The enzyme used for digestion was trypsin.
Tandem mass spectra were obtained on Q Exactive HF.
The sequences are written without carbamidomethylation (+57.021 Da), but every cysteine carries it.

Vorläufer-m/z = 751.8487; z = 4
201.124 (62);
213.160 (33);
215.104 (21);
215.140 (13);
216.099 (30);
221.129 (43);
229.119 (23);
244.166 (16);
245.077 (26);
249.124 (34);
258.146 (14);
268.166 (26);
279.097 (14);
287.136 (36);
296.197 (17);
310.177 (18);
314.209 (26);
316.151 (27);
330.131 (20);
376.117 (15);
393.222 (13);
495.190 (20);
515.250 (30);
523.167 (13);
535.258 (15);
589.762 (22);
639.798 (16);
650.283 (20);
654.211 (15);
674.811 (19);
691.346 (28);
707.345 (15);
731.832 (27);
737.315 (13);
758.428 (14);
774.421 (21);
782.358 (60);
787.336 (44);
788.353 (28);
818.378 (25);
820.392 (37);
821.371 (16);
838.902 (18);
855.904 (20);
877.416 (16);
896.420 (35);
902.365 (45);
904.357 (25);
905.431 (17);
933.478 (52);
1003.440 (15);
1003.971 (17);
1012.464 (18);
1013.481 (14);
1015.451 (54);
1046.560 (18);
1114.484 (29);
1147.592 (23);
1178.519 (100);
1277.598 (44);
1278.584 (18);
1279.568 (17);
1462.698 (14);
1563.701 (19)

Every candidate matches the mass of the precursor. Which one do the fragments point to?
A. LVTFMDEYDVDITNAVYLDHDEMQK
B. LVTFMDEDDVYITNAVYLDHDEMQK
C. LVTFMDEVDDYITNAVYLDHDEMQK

Candidate A: LVTFMDEYDVDITNAVYLDHDEMQK.

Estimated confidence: 0.99
Fragment annotation: 1178.519: y9 | 201.124: internal-VT | 782.358: y13²⁺ | 1015.451: y8 | 902.365: y7 | 787.336: y6 | 1277.598: y10 | 221.129: internal-TF-CO | 287.136: internal-TNA | 896.420: y15²⁺ | 249.124: internal-TF | 213.160: b2 | 216.099: internal-TN | 1114.484: b9 | 731.832: y12²⁺ | 245.077: internal-DE | 314.209: b3 | 818.378: b7-H2O | 229.119: internal-DI | 589.762: y9²⁺ | 215.104: internal-DV | 495.190: internal-TFMD | 650.283: y5 | 330.131: internal-DVD | 674.811: y11²⁺ | 1563.701: y13 | 838.902: y14²⁺ | 296.197: b3-H2O | 707.345: b6 | 535.258: y4 | 376.117: internal-MDE | 279.097: internal-YD | 258.146: y2-NH3 | 215.140: internal-IT | 523.167: internal-DEYD